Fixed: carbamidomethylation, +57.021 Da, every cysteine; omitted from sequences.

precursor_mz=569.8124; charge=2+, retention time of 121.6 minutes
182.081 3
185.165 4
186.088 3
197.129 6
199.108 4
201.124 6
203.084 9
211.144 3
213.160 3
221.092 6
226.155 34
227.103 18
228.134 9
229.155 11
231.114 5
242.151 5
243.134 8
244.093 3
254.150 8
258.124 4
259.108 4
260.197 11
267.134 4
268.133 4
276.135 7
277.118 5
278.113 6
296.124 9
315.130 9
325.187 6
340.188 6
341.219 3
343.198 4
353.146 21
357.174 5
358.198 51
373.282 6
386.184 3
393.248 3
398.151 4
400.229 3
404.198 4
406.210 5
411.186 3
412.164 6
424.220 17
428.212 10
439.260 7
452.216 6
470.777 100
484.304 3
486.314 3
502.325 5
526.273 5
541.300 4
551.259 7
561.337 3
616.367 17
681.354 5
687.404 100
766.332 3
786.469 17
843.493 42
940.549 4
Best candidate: [Gln->pyro-Glu]-QSPGVANELLK, probability 0.99
Modifications: cyclisation to pyroglutamate on the N-terminus | Elemental formula: C50H83N13O17 | Monoisotopic mass: 1137.6030 Da | Precursor error: +6.4 ppm | Share of listed intensity explained: 60% | Bond coverage: 8 of 10 | Taxon: Homo sapiens | Residues the ladder does not order: Q1-S2, L10-K11
Fragment ions:
182.081 3 unassigned
185.165 4 unassigned
186.088 3 internal AN
197.129 6 unassigned
199.108 4 unassigned
201.124 6 unassigned
203.084 9 unassigned
211.144 3 unassigned
213.160 3 unassigned
221.092 6 unassigned
226.155 34 unassigned
227.103 18 unassigned
228.134 9 internal GVA
229.155 11 unassigned
231.114 5 unassigned
242.151 5 unassigned
243.134 8 internal EL
244.093 3 internal NE
254.150 8 internal PGV
258.124 4 unassigned
259.108 4 unassigned
260.197 11 y2+
267.134 4 unassigned
268.133 4 unassigned
276.135 7 unassigned
277.118 5 unassigned
278.113 6 b3-H2O+
296.124 9 b3+
315.130 9 internal ANE
325.187 6 internal PGVA
340.188 6 unassigned
341.219 3 unassigned
343.198 4 unassigned
353.146 21 b4+
357.174 5 internal NEL
358.198 51 unassigned
373.282 6 y3+
386.184 3 unassigned
393.248 3 unassigned
398.151 4 unassigned
400.229 3 unassigned
404.198 4 unassigned
406.210 5 unassigned
411.186 3 unassigned
412.164 6 unassigned
424.220 17 a5+
428.212 10 internal ANEL
439.260 7 unassigned
452.216 6 b5+
470.777 100 y9++
484.304 3 unassigned
486.314 3 unassigned
502.325 5 y4+
526.273 5 unassigned
541.300 4 unassigned
551.259 7 unassigned
561.337 3 unassigned
616.367 17 y5+
681.354 5 unassigned
687.404 100 y6+
766.332 3 b8+
786.469 17 y7+
843.493 42 y8+
940.549 4 y9+

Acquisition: Source organism: Homo sapiens. The sample was digested using trypsin. Precursors were fragmented using HCD.